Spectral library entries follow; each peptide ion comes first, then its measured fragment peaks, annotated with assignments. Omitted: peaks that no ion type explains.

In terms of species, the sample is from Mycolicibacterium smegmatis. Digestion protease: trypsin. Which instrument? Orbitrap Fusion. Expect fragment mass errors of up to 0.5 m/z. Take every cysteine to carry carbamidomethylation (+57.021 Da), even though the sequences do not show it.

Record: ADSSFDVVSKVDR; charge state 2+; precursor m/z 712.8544
175.18 : 3782 (y1)
187.20 : 2380 (b2)
272.14 : 1158 (y2-H2O)
290.10 : 1005 (y2)
343.13 : 1162 (b4-H2O)
480.20 : 1554 (a5)
576.41 : 1714 (y10^2+)
604.30 : 4624 (y5)
620.09 : 2264 (y11^2+)
703.53 : 10000 (y6)
802.49 : 1428 (y7)
917.54 : 3479 (y8)
918.54 : 1636 (y8 iso1)
1064.70 : 1674 (y9)
1065.72 : 974 (y9 iso1)
Assignment confidence: near certain, 99%

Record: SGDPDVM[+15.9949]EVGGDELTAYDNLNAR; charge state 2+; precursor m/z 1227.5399
175.12 : 3950 (y1)
232.14 : 1471 (a3)
246.16 : 2191 (y2)
260.07 : 3833 (b3)
360.18 : 3843 (y3)
454.21 : 2686 (b5-H2O)
472.19 : 4116 (b5)
473.26 : 1992 (y4)
553.20 : 1730 (b6-H2O)
571.26 : 8394 (b6)
572.28 : 2712 (b6 iso1)
587.38 : 10000 (y5)
700.29 : 1589 (b7-H2O)
702.32 : 4734 (y6)
703.40 : 2532 (y6 iso1)
718.32 : 2998 (b7)
719.24 : 1444 (b7 iso1)
829.41 : 1588 (b8-H2O)
847.39 : 2405 (b8 or y7-H2O)
865.47 : 6582 (y7)
866.39 : 2305 (y7 iso1)
936.46 : 5464 (y8)
937.61 : 3022 (y8 iso1)
946.39 : 2407 (b9)
1037.54 : 5620 (y9)
1038.55 : 2805 (y9 iso1)
1150.70 : 2269 (y10)
1151.59 : 1666 (y10 iso1)
1279.64 : 1482 (y11)
Assignment confidence: near certain, 99%

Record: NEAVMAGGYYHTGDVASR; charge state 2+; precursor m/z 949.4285
175.12 : 2044 (y1)
216.16 : 817 (a2)
226.07 : 828 (b2-H2O)
244.14 : 6518 (b2)
297.18 : 876 (b3-H2O)
315.18 : 10000 (b3)
333.19 : 597 (y3)
386.23 : 611 (a4)
397.10 : 776 (b4-NH3)
414.22 : 2781 (b4)
415.18 : 815 (b4 iso1)
432.30 : 3223 (y4)
585.06 : 582 (y10^2+)
604.36 : 1802 (y6)
677.39 : 847 (y13^2+)
687.33 : 730 (y7-H2O)
705.42 : 2314 (y7)
742.89 : 1766 (y14^2+)
792.34 : 1069 (y15^2+)
828.15 : 919 (y16^2+)
842.51 : 2388 (y8)
843.51 : 864 (y8 iso1)
940.53 : 1074 (prec-H2O^2+)
1005.47 : 1398 (y9)
1006.54 : 665 (y9 iso1)
1168.68 : 634 (y10)
1225.57 : 1017 (y11)
1282.61 : 3226 (y12)
1283.62 : 1234 (y12 iso1)
1353.67 : 3522 (y13)
1354.67 : 776 (y13 iso1)
1484.63 : 670 (y14)
Assignment confidence: near certain, 99%

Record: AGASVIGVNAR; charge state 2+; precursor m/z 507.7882
129.10 : 9922 (b2)
175.12 : 5952 (y1)
368.22 : 2549 (b5-H2O)
408.40 : 4390 (y8^2+)
516.29 : 7266 (y5)
629.46 : 10000 (y6)
728.46 : 2764 (y7)
815.51 : 1501 (y8)
Assignment confidence: near certain, 99%

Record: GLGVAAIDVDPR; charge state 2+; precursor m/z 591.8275
143.15 : 1390 (a2)
157.04 : 1281 (y1-H2O)
171.03 : 1212 (b2)
175.11 : 4080 (y1)
200.04 : 824 (a3)
228.19 : 1799 (b3)
272.14 : 10000 (y2)
299.26 : 1442 (a4)
370.23 : 866 (a5 or y3-NH3)
398.40 : 984 (b5)
601.27 : 1284 (y5)
714.47 : 1188 (y6)
785.55 : 1643 (y7)
856.50 : 3157 (y8)
Assignment confidence: near certain, 99%